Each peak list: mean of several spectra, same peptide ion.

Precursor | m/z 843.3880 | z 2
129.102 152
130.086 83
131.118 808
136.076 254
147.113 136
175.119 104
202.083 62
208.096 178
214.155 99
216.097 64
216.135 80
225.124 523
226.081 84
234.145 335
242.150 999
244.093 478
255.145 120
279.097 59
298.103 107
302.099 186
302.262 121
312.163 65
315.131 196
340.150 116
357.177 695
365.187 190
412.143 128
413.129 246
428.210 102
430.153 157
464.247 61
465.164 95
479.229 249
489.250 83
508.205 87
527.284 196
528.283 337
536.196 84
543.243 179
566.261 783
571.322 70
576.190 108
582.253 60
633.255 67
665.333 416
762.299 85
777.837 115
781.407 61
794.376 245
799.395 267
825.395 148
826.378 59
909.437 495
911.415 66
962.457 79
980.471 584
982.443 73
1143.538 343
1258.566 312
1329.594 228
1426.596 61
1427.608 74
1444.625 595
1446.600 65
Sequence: IQDADYAT(me)EVSNMSK [secure]
Calculated monoisotopic mass: 1684.7614 Da; Intensity explained: 71%; From protein: Flagellin (fliC, P04949); Species: Escherichia coli; Residues whose order the peaks leave open: I1-Q2
Assignments: y1 (147.113), y2 (234.145), y3 (365.187), y4 (479.229), y5 (566.261), y6 (665.333), y7 (794.376), y8 (909.437), y9 (980.471), y10 (1143.538), y11 (1258.566), y12 (1329.594), y13 (1444.625), b2 (242.150), b3 (357.177), b4 (428.210), b5 (543.243), y1-18 (129.102), y1-17 (130.086), y2-18 (216.135), y9-18 (962.457), y13-17 (1427.608), y14-18^2 (777.837), b2-17 (225.124), b3-17 (340.150), a2 (214.155), internal-SN (202.083), internal-QD-28 (216.097), internal-QD (244.093), internal-DY (279.097), internal-DAD (302.099), internal-QDA (315.131), internal-QDAD (430.153), internal-DADY (465.164), immonium Y (136.076)

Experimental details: The sample was obtained from Escherichia coli. Spectra were acquired by HCD fragmentation.